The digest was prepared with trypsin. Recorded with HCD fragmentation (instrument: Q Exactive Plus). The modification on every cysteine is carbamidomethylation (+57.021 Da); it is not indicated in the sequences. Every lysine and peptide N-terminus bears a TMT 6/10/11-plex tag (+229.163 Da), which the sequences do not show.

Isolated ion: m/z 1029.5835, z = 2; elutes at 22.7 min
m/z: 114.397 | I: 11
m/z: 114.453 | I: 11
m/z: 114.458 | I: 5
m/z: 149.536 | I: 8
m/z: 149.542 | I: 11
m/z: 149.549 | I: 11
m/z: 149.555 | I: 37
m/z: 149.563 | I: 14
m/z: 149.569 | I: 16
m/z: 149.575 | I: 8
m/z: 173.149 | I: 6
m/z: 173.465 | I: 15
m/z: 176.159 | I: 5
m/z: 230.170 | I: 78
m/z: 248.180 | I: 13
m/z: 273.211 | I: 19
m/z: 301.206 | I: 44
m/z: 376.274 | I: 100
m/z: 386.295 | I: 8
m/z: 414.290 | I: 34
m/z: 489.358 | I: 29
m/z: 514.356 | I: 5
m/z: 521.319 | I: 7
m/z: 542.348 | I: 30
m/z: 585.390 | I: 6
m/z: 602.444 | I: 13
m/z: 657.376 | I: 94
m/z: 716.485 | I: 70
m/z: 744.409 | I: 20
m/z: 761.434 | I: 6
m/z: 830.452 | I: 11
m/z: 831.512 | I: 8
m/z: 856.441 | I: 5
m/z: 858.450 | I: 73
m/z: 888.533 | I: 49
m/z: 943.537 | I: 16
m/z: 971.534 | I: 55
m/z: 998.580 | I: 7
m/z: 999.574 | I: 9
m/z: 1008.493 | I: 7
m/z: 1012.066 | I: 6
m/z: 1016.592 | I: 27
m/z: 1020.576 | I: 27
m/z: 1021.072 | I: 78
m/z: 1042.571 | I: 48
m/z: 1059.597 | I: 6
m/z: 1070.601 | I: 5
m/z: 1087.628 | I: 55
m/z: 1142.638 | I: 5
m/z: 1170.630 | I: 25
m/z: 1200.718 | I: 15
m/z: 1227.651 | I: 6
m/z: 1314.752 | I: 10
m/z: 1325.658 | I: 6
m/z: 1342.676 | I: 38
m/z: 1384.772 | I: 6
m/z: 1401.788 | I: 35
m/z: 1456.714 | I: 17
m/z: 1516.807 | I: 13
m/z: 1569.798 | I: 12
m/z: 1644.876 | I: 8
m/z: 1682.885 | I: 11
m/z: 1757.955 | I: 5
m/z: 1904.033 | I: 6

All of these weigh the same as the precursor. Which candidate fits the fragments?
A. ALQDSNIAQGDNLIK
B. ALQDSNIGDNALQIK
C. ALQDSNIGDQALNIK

A (ALQDSNIAQGDNLIK).

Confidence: 0.99
What each peak is:
* 376.274 = y1
* 657.376 = b4
* 230.170 = intact tag
* 1021.072 = precursor-NH3++
* 858.450 = b6
* 716.485 = y4
* 971.534 = b7
* 1087.628 = y8
* 888.533 = y6
* 1042.571 = b8
* 301.206 = b1
* 1342.676 = b11
* 1401.788 = y11
* 414.290 = b2
* 542.348 = b3
* 489.358 = y2
* 1020.576 = precursor-H2O++
* 1016.592 = y7
* 1170.630 = b9
* 744.409 = b5
* 273.211 = a1
* 1456.714 = b12
* 943.537 = a7
* 1200.718 = y9
* 602.444 = y3
* 1516.807 = y12
* 1569.798 = b13
* 1682.885 = b14
* 830.452 = a6
* 1314.752 = y10
* 999.574 = y7-NH3
* 831.512 = y5
* 386.295 = a2
* 1644.876 = y13
* 998.580 = y7-H2O
* 1227.651 = b10
* 1325.658 = b11-NH3
* 1384.772 = y11-NH3
* 1757.955 = y14
* 1142.638 = a9
* 514.356 = a3
* 1070.601 = y8-NH3